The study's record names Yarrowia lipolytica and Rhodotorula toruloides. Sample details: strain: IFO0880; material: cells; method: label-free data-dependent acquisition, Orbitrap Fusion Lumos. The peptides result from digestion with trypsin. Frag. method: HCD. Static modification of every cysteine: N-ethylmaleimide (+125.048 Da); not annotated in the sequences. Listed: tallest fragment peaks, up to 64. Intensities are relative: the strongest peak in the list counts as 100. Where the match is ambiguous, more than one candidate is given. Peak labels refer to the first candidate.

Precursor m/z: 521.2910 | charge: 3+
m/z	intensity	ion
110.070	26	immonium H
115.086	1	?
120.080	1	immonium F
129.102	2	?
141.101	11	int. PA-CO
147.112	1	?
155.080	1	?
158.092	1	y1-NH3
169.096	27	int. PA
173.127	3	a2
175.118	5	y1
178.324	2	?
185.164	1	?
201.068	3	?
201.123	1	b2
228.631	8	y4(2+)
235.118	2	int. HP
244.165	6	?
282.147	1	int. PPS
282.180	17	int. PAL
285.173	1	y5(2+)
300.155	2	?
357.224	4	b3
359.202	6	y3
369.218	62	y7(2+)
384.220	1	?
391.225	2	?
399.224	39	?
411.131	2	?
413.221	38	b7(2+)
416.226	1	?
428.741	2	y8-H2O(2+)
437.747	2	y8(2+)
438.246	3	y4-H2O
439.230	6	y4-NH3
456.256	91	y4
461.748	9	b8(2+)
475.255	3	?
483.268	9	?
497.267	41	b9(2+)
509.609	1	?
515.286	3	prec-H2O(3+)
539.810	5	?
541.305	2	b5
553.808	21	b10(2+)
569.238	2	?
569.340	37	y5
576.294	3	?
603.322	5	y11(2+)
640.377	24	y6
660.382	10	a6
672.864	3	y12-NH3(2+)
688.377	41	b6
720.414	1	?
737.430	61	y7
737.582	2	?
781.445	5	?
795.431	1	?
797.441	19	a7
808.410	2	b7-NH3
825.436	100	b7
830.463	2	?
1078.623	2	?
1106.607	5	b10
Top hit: SLRPSFHPALPPSR
Confidence: 0.99
Not ruled out: none close
Modified residues: none; Error: -0.8 ppm; Share of listed intensity explained: 87%; Backbone bonds with an ion: 10 of 13; Residues the ladder does not order: S1-L2, P4-S5, P12-S13